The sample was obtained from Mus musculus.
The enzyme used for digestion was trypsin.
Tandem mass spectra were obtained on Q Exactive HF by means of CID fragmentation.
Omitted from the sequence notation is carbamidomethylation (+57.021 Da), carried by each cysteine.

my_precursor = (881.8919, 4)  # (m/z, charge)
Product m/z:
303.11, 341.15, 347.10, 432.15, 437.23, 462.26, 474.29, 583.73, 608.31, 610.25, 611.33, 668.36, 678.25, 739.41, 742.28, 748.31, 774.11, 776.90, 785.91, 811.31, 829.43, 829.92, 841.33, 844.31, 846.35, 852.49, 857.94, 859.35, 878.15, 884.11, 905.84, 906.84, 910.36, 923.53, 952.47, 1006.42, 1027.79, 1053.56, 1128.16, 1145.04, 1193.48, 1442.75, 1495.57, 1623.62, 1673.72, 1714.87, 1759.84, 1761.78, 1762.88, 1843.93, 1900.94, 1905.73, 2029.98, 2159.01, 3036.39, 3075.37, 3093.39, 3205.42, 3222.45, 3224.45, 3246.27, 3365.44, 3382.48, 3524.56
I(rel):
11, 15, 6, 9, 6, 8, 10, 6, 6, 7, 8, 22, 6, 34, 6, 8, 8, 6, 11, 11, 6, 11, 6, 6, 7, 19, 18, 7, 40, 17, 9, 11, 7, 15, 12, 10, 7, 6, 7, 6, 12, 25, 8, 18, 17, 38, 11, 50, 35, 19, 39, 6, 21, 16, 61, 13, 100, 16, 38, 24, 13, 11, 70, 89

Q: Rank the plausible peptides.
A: AACEGPEEHQGAEEEGEGSQGGLYEAIAGHWIR (prob. 0.99)

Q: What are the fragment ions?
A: 303.11: b3, 347.10: internal-CEG, 432.15: b4, 437.23: internal-HWI, 462.26: y8²⁺, 474.29: y3, 583.73: b11²⁺, 608.31: y10²⁺, 610.25: b12-H2O²⁺, 611.33: y4, 668.36: y5, 739.41: y6, 776.90: y14-H2O²⁺, 785.91: y14²⁺, 829.43: y15²⁺, 841.33: b16²⁺, 844.31: b8, 852.49: y7, 857.94: y16²⁺, 905.84: b17²⁺, 923.53: y8, 1128.16: y31³⁺, 1442.75: y13, 1495.57: b14, 1714.87: y16, 1843.93: y17, 1900.94: y18, 2029.98: y19, 2159.01: y20, 3036.39: y28, 3075.37: y29-H2O, 3093.39: y29, 3205.42: y30-NH3, 3222.45: y30, 3365.44: y31-NH3, 3382.48: y31, 3524.56: precursor

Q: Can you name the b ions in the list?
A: b3, b4, b8, b11, b14, b16 and b17.